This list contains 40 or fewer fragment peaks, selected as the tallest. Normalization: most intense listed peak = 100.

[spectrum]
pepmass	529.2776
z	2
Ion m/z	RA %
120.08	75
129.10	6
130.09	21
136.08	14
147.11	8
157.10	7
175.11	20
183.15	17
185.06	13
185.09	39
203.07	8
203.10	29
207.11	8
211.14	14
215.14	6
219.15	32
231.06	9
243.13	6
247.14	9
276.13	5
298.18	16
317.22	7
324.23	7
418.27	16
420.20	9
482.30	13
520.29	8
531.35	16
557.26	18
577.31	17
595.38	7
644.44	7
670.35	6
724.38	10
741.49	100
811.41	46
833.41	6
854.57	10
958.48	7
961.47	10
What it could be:
  VFSFGPTFR (99%)
Modified residues: none
Precursor error: +1.3 ppm
Explained intensity: 30%
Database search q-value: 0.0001
Taxon: Bacillus subtilis
Neutral mass: 1056.541 Da
Residues whose order the peaks leave open: P6-R9
Identified fragments: immonium F at 120.08; y7 at 811.41; a2 at 219.15; y5 at 577.31; y6 at 724.38; b2 at 247.14; y4 at 520.29; y8 at 958.48

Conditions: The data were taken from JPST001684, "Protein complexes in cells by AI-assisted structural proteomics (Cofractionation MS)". The biological material was derived from Bacillus subtilis subsp. subtilis str. 168. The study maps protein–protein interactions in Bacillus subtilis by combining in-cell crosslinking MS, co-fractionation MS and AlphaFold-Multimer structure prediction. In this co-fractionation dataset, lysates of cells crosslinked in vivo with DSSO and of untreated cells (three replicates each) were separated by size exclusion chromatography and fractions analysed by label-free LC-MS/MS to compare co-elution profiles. The sample: strain: 168. The proteins underwent trypsin digestion. The data come from Q Exactive.